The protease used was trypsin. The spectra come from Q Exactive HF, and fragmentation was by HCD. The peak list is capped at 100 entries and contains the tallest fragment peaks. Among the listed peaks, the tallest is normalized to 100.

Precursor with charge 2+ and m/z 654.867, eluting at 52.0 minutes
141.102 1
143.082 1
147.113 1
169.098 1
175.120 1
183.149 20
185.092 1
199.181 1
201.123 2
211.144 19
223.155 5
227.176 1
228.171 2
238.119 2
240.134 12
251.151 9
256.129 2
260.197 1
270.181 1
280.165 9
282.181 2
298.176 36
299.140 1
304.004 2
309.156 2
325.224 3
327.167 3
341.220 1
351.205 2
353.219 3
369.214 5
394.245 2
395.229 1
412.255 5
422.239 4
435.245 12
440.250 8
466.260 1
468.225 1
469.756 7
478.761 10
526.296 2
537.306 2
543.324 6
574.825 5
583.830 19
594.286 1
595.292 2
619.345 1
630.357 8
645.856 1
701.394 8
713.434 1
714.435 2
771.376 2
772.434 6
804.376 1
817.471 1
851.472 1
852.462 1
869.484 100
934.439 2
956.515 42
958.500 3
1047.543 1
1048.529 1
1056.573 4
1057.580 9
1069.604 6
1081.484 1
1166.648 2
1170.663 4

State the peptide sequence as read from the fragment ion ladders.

A neutral mass of 1307.719 Da follows from the precursor at m/z 654.867 with charge 2+.

The y series goes from the C-terminus, and its starting value is water plus a proton (19.018):
y1 175.120: +156.102 = R
y ion 543.324: +368.204 = a gap, left open
y ion 630.357: +87.033 = S
y ion 701.394: +71.037 = A
y ion 772.434: +71.040 = A
y ion 869.484: +97.050 = P
y ion 956.515: +87.031 = S
y ion 1069.604: +113.089 = L/I
y ion 1166.648: +97.044 = P
Delta mass, final y ion to intact peptide (MH+): 142.08 = a mass that would fit A + A

We read the b series from the N-terminus, starting from a proton (1.007):
b2 143.082: +142.075 = a mass that would fit A + A
b3 240.134: +97.052 = P
b4 353.219: +113.085 = L/I
b5 440.250: +87.031 = S
b6 537.306: +97.056 = P

From these steps alone: (142.075 Da)PLSPAAS(368.204 Da)R. Read L as L or I.

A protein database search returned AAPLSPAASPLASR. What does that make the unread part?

142.075 = AA (calculated 142.074)
368.204 = PLAS (calculated 368.206)
Peptide mass: 1307.720 Da (calculated).

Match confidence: secure, 99%
What each peak is: [(141.102, "int AP-CO"), (143.082, "b2"), (169.098, "int AP"), (175.120, "y1"), (183.149, "int PL-CO"), (185.092, "int SP"), (201.123, "int LS"), (211.144, "int PL"), (238.119, "int SPA-H2O"), (240.134, "b3"), (256.129, "int SPA"), (280.165, "int PLS-H2O"), (282.181, "int APL"), (298.176, "int PLS"), (325.224, "a4"), (327.167, "int SPAA"), (351.205, "y7++"), (353.219, "b4"), (369.214, "int APLS"), (395.229, "int PLSP"), (412.255, "a5"), (422.239, "b5-H2O"), (435.245, "y9++"), (440.250, "b5"), (469.756, "y10-H2O++"), (478.761, "y10++"), (526.296, "y5-NH3"), (537.306, "b6"), (543.324, "y5"), (574.825, "y12-H2O++"), (583.830, "y12++"), (619.345, "y13++"), (630.357, "y6"), (645.856, "precursor-H2O++"), (701.394, "y7"), (772.434, "y8"), (851.472, "y9-H2O"), (852.462, "y9-NH3"), (869.484, "y9"), (956.515, "y10"), (1069.604, "y11"), (1166.648, "y12")]